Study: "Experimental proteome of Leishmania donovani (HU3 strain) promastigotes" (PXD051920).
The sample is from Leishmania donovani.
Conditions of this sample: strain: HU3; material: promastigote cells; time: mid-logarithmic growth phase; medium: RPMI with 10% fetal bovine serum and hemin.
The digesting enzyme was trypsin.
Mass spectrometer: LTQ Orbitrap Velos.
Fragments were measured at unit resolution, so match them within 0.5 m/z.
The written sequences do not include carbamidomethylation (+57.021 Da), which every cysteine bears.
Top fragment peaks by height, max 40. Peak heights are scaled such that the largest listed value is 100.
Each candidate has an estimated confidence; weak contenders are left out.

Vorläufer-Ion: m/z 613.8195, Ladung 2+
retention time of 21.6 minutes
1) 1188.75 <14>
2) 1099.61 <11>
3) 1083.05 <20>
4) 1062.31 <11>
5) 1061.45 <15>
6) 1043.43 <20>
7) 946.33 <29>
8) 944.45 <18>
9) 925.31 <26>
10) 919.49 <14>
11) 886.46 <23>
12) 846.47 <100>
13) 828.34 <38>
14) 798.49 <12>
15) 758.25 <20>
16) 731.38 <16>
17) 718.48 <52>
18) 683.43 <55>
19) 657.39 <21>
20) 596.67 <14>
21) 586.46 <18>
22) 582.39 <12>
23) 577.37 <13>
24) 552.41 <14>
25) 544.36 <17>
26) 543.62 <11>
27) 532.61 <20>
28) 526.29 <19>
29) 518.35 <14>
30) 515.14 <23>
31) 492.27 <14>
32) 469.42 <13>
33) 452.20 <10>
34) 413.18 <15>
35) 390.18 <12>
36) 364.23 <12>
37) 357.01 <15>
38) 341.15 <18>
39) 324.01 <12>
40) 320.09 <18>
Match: ATAHYTIQGHK - 99%
Formula: C54H83N17O16
Calculated mass: 1225.6204 Da
Bond coverage: 6 of 10
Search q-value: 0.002
Taxon: Leishmania donovani
Assignments: 341.15: y3; 452.20: y4-NH3; 469.42: y4; 492.27: y8++; 526.29: b5-H2O; 544.36: b5; 582.39: y5; 683.43: y6; 846.47: y7; 886.46: b8